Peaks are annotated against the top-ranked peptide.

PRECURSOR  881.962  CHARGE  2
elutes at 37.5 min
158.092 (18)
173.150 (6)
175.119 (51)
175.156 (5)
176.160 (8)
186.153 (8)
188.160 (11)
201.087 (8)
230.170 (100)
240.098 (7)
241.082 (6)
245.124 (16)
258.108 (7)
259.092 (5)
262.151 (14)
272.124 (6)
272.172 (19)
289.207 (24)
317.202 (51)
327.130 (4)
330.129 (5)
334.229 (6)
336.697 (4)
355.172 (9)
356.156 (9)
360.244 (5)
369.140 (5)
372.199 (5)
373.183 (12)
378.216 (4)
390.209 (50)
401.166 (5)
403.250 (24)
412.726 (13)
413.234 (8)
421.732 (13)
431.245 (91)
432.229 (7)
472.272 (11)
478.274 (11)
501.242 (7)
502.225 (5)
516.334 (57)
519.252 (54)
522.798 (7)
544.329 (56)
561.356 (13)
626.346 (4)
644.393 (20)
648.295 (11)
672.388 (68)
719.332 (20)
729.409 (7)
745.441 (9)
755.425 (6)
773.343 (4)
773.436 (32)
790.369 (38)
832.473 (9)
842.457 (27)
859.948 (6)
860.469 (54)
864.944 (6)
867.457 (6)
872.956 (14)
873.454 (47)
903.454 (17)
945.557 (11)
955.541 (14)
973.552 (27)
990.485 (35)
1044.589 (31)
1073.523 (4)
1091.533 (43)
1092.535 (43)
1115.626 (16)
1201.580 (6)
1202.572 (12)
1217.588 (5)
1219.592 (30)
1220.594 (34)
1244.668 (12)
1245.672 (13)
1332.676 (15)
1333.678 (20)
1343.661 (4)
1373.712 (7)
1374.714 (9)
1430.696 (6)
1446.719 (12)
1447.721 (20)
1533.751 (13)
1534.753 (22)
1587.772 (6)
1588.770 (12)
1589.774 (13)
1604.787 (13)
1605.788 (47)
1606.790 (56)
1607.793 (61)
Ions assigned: y1 = 175.119, y2 = 262.151, y3 = 390.209, y4 = 519.252, y5 = 648.295, y6 = 719.332, y7 = 790.369, y8 = 903.454, y9 = 990.485, y10 = 1091.533, y11 = 1219.592, y12 = 1332.676, y13 = 1446.719, b1 = 317.202, b2 = 431.245, b3 = 544.329, b4 = 672.388, b5 = 773.436, b6 = 860.469, b7 = 973.552, b8 = 1044.589, b9 = 1115.626, b10 = 1244.668, b11 = 1373.712, y1-NH3 = 158.092, y2-NH3 = 245.124, y3-H2O = 372.199, y3-NH3 = 373.183, y4-H2O = 501.242, y4-NH3 = 502.225, y7-NH3 = 773.343, y10-H2O = 1073.523, y11-H2O = 1201.580, y11-NH3 = 1202.572, b2-H2O = 413.234, b5-H2O = 755.425, b6-H2O = 842.457, b7-H2O = 955.541, a1 = 289.207, a2 = 403.250, a3 = 516.334, a4 = 644.393, a5 = 745.441, a6 = 832.473, a7 = 945.557, parent-H2O^2 = 872.956, parent-NH3^2 = 873.454, int. AE = 201.087, int. EQ-H2O = 240.098, int. EE-H2O = 241.082, int. EQ = 258.108, int. EE = 259.092, int. AAE = 272.124, int. AEE = 330.129, int. AAEE = 401.166, intact tag = 230.170, y10 isotope = 1092.535, y11 isotope = 1220.594, b10 isotope = 1245.672, y12 isotope = 1333.678, b11 isotope = 1374.714, y13 isotope = 1447.721
Candidate: (tmt)-SNLQTSIAAEEQSR - confident
Calculated mass: 1761.9060 Da; Intensity explained: 76%; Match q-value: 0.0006; Taxon: Drosophila melanogaster; Observed mass: 1761.909 Da; Residues the ladder does not order: none

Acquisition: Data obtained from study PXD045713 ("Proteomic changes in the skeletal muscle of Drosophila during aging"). The sample derives from Drosophila melanogaster. Sample conditions: run type: fraction series; strain: w1118; material: thorax (skeletal muscle), male; mixed conditions: age 1 week and 8 weeks; fraction: 7. The protease here was trypsin. Acquired on Orbitrap Fusion with HCD.